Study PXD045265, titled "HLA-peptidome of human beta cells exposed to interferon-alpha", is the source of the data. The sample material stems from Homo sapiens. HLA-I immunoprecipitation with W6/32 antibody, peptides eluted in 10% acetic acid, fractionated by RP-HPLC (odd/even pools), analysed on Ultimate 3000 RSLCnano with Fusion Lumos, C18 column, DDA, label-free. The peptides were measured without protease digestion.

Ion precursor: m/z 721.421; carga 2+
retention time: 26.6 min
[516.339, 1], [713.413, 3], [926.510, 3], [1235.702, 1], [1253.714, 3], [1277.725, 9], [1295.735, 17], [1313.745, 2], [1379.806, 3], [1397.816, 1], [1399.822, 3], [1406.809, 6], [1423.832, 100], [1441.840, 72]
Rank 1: RVLNTNIDGRRK (0.60)
Fragment matches:
516.339	y4
926.510	b8
1295.735	b11 +GRR
1277.725	b11-H2O
1441.840	precursor